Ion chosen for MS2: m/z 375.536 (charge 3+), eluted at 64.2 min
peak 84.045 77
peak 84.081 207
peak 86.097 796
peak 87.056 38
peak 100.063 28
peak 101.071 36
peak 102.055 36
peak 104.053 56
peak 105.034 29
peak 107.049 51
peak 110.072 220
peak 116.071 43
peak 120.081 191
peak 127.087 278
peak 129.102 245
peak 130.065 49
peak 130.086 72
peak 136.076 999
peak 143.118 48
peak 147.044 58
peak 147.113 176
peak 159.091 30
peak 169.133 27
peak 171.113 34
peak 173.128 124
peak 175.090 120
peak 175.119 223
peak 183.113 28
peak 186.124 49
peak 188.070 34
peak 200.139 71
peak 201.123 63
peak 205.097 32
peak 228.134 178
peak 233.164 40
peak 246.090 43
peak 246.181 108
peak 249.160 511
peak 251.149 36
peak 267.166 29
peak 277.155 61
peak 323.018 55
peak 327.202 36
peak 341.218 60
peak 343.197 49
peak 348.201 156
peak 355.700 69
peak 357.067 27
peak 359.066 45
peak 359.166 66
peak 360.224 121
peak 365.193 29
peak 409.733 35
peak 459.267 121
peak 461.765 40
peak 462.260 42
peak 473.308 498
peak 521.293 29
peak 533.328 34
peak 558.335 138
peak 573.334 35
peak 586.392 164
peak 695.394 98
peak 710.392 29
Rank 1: AMNLHVGNLR [secure, 98%]
Modifications: none; Theoretical neutral mass: 1123.5920 Da; Intensity explained: 27%; Backbone bonds with an ion: 5 of 9; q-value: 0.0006; Precursor neutral mass: 1123.586 Da; Order not shown by the fragments: A1-M2, N3-L4, G7-L9
Peak assignments:
m/z 175.119: y1
m/z 459.267: y4
m/z 558.335: y5
m/z 695.394: y6
m/z 348.201: y6^2+
m/z 461.765: y8^2+
m/z 175.090: a2
m/z 365.193: internal-NLH
m/z 86.097: imm. L/I
m/z 87.056: imm. N
m/z 104.053: imm. M
m/z 110.072: imm. H

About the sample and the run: Species in the dataset: Homo sapiens and Mus musculus. Proteolysis: trypsin. Recorded on Q Exactive.